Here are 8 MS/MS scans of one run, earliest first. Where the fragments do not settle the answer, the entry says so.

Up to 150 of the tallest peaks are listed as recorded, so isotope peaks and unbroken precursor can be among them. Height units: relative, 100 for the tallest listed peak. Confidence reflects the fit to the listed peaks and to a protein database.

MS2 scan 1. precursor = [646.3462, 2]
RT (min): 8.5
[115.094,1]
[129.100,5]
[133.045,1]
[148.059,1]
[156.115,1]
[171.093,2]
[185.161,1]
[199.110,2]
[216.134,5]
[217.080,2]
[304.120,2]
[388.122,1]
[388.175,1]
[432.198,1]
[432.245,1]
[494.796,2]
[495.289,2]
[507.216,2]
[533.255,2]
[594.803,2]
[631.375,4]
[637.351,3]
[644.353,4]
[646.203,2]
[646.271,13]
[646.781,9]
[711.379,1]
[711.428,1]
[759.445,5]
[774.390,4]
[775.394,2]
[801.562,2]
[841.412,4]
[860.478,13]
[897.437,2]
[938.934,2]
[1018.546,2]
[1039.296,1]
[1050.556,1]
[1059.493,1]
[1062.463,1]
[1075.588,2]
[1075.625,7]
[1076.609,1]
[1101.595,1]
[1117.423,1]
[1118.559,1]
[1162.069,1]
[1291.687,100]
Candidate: SESKTQLETLR (0.99)
Matched intensity: 65%
Observed mass: 1290.678 Da
Residues the ladder does not order: S1-E2, E8-R11
Interpreted peaks: 631.375 is y5, 759.445 is y6, 860.478 is y7, 494.796 is y8^2+, 1075.625 is y9, 217.080 is b2, 304.120 is b3, 533.255 is b5, 774.390 is b7, 637.351 is p-H2O^2+, 1291.687 is p, 775.394 is b7 isotope

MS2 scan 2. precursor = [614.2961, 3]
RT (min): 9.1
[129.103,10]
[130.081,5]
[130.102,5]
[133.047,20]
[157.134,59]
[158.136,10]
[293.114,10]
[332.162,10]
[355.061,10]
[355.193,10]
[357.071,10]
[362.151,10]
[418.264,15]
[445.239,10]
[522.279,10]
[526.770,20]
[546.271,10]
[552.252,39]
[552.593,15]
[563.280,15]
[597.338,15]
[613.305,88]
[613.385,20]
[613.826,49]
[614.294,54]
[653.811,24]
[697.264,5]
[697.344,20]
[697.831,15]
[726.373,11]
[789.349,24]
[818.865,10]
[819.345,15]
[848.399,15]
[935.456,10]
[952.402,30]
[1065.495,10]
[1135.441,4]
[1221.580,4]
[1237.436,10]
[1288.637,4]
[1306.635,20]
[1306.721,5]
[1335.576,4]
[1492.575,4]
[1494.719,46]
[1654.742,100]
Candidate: HKEHMLLYGADNEQR (0.90)
Matched intensity: 13%
Observed mass: 1839.866 Da
Residues the ladder does not order: H1-L6, G9-R15
Interpreted peaks: 789.349 is y7, 1065.495 is y9, 445.239 is b7^2+, 526.770 is b8^2+, 614.294 is p^3+

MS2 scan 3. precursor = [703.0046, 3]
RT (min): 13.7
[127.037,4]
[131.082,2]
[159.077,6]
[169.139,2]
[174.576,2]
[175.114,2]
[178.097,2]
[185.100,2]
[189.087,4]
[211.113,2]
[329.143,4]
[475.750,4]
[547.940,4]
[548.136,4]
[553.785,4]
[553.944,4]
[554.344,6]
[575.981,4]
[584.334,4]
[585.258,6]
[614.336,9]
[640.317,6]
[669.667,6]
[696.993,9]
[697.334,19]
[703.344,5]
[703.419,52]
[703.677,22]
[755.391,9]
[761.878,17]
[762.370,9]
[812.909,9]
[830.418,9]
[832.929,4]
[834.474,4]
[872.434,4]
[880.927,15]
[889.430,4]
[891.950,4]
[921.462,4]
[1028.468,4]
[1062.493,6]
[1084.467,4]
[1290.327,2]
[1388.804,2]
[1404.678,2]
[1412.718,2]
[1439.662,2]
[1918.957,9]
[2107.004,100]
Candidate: TSGTTHTINDEERIEFTR (0.90)
Matched intensity: 50%
Observed mass: 2105.992 Da
Residues the ladder does not order: T1-S2, G3-T4, T7-D10, E12-R18
Interpreted peaks: 475.750 is y7^2+, 761.878 is y12^2+, 830.418 is y13^2+, 880.927 is y14^2+, 1918.957 is y16, 640.317 is y16^3+, 189.087 is b2, 585.258 is b6, 1028.468 is b10, 1404.678 is y11-NH3, 872.434 is y14-NH3^2+, 329.143 is b4-H2O, 696.993 is p-H2O^3+, 697.334 is p-NH3^3+, 2107.004 is p

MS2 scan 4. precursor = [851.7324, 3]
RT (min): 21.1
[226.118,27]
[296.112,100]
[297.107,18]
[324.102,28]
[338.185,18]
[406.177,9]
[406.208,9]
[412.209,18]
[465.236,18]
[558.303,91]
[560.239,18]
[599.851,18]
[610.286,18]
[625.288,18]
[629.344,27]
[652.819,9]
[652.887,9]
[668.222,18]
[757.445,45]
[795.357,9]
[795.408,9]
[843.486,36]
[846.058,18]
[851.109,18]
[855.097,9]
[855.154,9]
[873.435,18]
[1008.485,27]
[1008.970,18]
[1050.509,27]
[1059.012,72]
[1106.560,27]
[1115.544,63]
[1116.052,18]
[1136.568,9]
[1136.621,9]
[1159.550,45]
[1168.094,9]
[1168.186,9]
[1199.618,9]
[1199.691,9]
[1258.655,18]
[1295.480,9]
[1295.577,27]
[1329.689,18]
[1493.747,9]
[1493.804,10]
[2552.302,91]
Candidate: C[Carbamidomethyl]YITSQNHGYAVDSNTLAPQWK (0.90)
Matched intensity: 50%
Observed mass: 2552.175 Da
Residues the ladder does not order: C1-Y2, S5-Y10, V12-N15, T16-L17, P19-K22
Interpreted peaks: 558.303 is y4, 629.344 is y5, 843.486 is y7, 1258.655 is y11, 1329.689 is y12, 1008.485 is y18^2+, 1059.012 is y19^2+, 1115.544 is y20^2+, 324.102 is b2, 1050.509 is y19-NH3^2+, 1106.560 is y20-H2O^2+, 296.112 is a2, 846.058 is p-NH3^3+, 465.236 is internal-YITS, 1116.052 is y20^2+ isotope

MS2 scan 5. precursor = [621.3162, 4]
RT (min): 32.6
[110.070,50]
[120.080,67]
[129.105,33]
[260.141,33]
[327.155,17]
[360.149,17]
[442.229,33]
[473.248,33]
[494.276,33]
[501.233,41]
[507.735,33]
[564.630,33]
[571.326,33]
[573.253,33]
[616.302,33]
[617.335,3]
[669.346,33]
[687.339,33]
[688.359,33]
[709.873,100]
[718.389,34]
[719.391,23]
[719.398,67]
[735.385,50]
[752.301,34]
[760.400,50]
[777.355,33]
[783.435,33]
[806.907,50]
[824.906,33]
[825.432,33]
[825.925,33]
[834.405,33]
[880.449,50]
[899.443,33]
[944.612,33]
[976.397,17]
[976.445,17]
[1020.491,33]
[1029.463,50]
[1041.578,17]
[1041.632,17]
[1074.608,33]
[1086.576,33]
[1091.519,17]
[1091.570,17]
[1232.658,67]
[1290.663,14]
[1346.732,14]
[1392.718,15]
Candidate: SVKDWAFETWSASSLKDFLHK (0.90)
Matched intensity: 34%
Observed mass: 2481.236 Da
Residues the ladder does not order: S1-W5, S11-A12, S14-K21
Interpreted peaks: 494.276 is y8^2+, 1074.608 is y9, 1232.658 is y11, 709.873 is y12^2+, 760.400 is y13^2+, 824.906 is y14^2+, 616.302 is b5, 687.339 is b6, 834.405 is b7, 669.346 is b6-H2O, 1091.519 is b19-NH3^2+, 110.070 is H immonium, 120.080 is F immonium

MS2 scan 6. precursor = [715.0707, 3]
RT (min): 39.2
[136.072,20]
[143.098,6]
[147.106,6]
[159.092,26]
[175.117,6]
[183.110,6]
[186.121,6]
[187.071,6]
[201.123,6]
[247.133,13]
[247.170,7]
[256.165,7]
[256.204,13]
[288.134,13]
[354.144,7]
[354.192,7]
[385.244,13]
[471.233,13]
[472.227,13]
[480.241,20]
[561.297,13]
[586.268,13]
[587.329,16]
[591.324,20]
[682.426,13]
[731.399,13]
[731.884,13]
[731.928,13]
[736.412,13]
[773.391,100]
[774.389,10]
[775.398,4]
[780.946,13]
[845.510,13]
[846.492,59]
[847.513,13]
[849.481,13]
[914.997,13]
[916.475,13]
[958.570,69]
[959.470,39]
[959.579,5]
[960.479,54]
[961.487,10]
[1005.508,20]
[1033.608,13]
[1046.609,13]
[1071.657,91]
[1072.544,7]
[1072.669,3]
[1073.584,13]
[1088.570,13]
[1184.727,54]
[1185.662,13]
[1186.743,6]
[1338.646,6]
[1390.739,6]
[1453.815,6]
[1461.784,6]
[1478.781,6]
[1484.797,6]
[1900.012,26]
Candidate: IRDIALYLLLWGEANQVR (0.90)
Matched intensity: 47%
Observed mass: 2142.190 Da
Residues the ladder does not order: I1-L6, Y7-L8, G12-E13, A14-V17
Interpreted peaks: 175.117 is y1, 587.329 is y5, 773.391 is y7, 959.470 is y8, 480.241 is y8^2+, 1072.544 is y9, 1461.784 is y12, 731.399 is y12^2+, 682.426 is b6, 958.570 is b8, 1071.657 is b9, 1184.727 is b10, 471.233 is y8-H2O^2+, 187.071 is internal-GE, 159.092 is W immonium, 774.389 is y7 isotope, 775.398 is y7 2nd isotope, 959.579 is b8 isotope, 1072.669 is b9 isotope

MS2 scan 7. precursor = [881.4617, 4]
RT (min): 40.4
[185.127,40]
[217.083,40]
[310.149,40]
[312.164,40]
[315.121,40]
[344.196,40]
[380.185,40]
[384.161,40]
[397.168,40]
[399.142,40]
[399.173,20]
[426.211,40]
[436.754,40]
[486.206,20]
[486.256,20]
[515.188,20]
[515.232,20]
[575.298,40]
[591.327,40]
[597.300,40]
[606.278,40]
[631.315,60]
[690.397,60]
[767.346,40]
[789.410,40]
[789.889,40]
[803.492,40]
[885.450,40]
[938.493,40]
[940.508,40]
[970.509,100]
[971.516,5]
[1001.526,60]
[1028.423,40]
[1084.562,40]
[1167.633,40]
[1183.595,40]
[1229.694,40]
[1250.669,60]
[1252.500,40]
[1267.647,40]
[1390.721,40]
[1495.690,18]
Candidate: HTAAPLVLSEFTGTSTVLQDASLVNPWDAVGVAR (0.60); none of these (0.40)
Observed mass: 3521.818 Da
Interpreted peaks: 344.196 is y7^2+, 970.509 is y9, 1084.562 is y10, 310.149 is b3, 591.327 is b6, 690.397 is b7, 803.492 is b8, 1267.647 is b12, 436.754 is b9-H2O^2+, 1001.526 is b10-H2O, 971.516 is y9 isotope

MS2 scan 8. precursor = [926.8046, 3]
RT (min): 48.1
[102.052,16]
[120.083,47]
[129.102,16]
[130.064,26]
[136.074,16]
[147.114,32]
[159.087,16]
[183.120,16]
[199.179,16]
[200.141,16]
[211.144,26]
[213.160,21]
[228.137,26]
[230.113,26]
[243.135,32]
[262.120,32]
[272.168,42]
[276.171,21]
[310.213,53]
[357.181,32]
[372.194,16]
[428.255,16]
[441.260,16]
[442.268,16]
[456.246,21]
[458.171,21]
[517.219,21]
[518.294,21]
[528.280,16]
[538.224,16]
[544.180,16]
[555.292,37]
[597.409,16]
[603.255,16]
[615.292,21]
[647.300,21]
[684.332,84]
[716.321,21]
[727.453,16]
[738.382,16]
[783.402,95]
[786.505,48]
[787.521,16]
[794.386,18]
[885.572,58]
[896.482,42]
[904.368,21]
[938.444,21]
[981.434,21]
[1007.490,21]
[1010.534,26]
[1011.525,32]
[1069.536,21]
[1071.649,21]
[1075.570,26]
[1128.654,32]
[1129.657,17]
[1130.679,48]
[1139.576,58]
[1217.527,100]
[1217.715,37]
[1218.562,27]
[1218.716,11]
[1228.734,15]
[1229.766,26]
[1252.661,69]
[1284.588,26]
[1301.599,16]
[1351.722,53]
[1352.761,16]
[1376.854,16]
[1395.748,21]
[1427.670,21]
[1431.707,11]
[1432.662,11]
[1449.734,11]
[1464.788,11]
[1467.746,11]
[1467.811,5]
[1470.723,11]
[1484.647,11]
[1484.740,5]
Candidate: EIFGVGYC[Carbamidomethyl]YGAPLVLENLVEGGFFK (0.90)
Matched intensity: 42%
Observed mass: 2777.392 Da
Residues the ladder does not order: E1-I2, F3-A11, G21-F24
Interpreted peaks: 147.114 is y1, 555.292 is y5, 684.332 is y6, 783.402 is y7, 896.482 is y8, 1010.534 is y9, 1139.576 is y10, 1252.661 is y11, 1351.722 is y12, 1464.788 is y13, 243.135 is b2, 1217.527 is b11, 1427.670 is b13, 129.102 is y1-H2O, 276.171 is y2-H2O, 372.194 is b3-H2O, 528.280 is b5-H2O, 262.120 is internal-GGF, 310.213 is internal-PLV, 456.246 is internal-VLEN, 120.083 is F immonium, 136.074 is Y immonium

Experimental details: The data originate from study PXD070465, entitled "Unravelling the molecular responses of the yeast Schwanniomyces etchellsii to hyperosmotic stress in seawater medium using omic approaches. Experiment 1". Cells lysed, protein cleaned on 1D SDS-PAGE gel, trypsin digestion; nanoLC C18, 45 min gradient, TripleTOF 6600plus in SWATH mode, spectral library from gel slices. Sample details: organism: Schwanniomyces etchellsii; strain: CECT 11406; material: yeast cells. Proteolysis was carried out with trypsin. The mass spectrometer was TripleTOF 6600+.